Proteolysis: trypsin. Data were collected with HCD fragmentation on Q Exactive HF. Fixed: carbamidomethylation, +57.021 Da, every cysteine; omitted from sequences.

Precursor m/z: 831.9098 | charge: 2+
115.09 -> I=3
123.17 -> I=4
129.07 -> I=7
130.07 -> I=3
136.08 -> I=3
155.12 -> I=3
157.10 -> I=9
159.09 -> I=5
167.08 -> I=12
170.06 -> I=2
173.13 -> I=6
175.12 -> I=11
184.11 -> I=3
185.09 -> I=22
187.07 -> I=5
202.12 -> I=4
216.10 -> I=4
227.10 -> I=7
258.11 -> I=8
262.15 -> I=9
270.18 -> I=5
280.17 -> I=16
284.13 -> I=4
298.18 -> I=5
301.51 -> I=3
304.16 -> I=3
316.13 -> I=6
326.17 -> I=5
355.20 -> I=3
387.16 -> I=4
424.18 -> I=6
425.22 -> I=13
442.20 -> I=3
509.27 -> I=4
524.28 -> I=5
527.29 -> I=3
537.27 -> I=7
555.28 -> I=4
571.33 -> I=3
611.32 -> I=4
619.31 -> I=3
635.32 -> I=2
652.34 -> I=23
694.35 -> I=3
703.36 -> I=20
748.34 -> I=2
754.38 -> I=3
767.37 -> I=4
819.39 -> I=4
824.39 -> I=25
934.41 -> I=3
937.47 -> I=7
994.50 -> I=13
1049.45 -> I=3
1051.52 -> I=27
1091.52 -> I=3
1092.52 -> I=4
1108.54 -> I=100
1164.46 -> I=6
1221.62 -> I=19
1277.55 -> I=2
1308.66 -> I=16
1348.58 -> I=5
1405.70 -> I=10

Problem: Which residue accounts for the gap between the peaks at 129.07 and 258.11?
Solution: Gap 129.04: glutamate (E), residue mass 129.04.

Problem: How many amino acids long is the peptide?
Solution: A total of 17 residues.

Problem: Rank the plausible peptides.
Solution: AGEPSIGGGLGDQVYSR
Certainty: near certain, 99%

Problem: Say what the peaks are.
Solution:
b2: 129.07
immonium Y: 136.08
int. PS-CO: 157.10
int. PS-H2O: 167.08
y1: 175.12
int. PS: 185.09
int. GE: 187.07
int. EP: 227.10
b3: 258.11
y2: 262.15
int. PSI-H2O: 280.17
int. GEP: 284.13
int. PSI: 298.18
int. PSIG: 355.20
b5-H2O: 424.18
y3: 425.22
b5: 442.20
y4: 524.28
b6-H2O: 537.27
y12++: 611.32
y5-NH3: 635.32
y5: 652.34
y14-H2O++: 694.35
y14++: 703.36
y6: 767.37
y7: 824.39
y8: 937.47
y9: 994.50
y10: 1051.52
y11-NH3: 1091.52
y11: 1108.54
y12: 1221.62
y13: 1308.66
y14: 1405.70

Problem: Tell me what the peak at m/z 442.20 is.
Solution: m/z 442.20 = b5; the first 5 residues (AGEPS), charge 1+.

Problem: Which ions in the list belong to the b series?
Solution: b2, b3 and b5.

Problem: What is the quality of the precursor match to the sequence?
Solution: Since the calculated m/z is 831.9077, the error works out to +2.5 ppm.

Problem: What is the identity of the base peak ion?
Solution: Identity of m/z 1108.54: y11 - the last 11 residues (GGGLGDQVYSR), charge 1+.